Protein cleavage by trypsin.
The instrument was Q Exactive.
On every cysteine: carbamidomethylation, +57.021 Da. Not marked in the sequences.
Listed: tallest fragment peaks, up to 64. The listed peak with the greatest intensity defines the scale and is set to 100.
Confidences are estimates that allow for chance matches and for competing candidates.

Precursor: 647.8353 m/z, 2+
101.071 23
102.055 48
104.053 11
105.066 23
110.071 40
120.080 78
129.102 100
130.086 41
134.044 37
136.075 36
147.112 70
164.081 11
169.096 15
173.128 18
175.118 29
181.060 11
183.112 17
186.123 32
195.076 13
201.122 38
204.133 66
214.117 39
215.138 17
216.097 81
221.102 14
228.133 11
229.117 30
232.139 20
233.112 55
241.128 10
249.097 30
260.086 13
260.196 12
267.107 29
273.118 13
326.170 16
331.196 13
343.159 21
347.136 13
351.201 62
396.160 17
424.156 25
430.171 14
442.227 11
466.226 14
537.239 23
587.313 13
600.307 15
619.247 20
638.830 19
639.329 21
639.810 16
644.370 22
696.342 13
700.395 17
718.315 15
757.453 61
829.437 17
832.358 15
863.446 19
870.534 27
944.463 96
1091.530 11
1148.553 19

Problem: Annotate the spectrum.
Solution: 147.112 = y1, 204.133 = y2, 351.201 = y3, 466.226 = y4, 587.313 = b5, 700.395 = b6, 829.437 = b7, 944.463 = b8, 1091.530 = b9, 1148.553 = b10, 129.102 = y1-H2O, 130.086 = y1-NH3, 186.123 = y2-H2O, 241.128 = b2-NH3, 638.830 = prec-H2O++, 102.055 = immonium E, 120.080 = immonium F, 639.329 = prec-H2O++ M+1

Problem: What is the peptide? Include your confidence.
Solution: TRESILEDFGK
Confidence: secure